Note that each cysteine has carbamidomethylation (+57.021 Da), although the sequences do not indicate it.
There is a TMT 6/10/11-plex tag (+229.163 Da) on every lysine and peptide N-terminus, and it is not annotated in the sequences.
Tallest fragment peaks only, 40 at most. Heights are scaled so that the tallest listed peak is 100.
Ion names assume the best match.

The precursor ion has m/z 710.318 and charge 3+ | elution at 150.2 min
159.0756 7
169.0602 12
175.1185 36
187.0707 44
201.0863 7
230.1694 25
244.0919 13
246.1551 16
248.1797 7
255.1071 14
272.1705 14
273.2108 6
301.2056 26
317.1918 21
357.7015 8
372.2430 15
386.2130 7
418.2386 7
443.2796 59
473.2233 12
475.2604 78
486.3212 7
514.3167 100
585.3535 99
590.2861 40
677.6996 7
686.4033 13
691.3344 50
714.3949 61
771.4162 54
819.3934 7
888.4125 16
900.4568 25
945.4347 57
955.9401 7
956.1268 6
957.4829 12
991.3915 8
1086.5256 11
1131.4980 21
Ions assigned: 159.0756 [int GT], 169.0602 [int EG-H2O], 175.1185 [y1], 187.0707 [int EG], 201.0863 [int AE], 230.1694 [tag ion], 244.0919 [int GEG], 246.1551 [y2], 273.2108 [a1], 301.2056 [b1], 317.1918 [y3], 372.2430 [b2], 418.2386 [y4], 443.2796 [b3], 473.2233 [y10-H3PO4++], 475.2604 [y5], 486.3212 [a4], 514.3167 [b4], 585.3535 [b5], 590.2861 [y6], 686.4033 [a6], 691.3344 [y7], 714.3949 [b6], 771.4162 [b7], 819.3934 [y8], 888.4125 [y9-H3PO4], 900.4568 [b8], 945.4347 [y10-H3PO4], 957.4829 [b9], 1086.5256 [b10], 1131.4980 [y12-H3PO4]
Match: AAAAAEGEGEGS(+79.97)QTDGTAAR
Estimated confidence: 99%
Modifications: phosphorylation on S12
Molecular formula: C78[13C]4H135N25[15N]O38P
Share of listed intensity explained: 93%
Bonds covered: 18 of 19
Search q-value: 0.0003
Measured neutral mass: 2127.932 Da
Order not shown by the fragments: G11-S12

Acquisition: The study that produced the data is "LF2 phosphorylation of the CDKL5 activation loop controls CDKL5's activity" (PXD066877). Species sampled: Chlamydomonas reinhardtii. Flagella proteins separated by SDS-PAGE, in-gel trypsin digestion, TMT 6-plex labelling, high-pH reversed-phase fractionation (8 fractions) or Fe-NTA phosphopeptide enrichment; nanoLC C18 on Q Exactive Plus or Orbitrap Fusion. The sample: method: TMT 6-plex, Q Exactive Plus. The proteins underwent trypsin digestion. These are HCD spectra.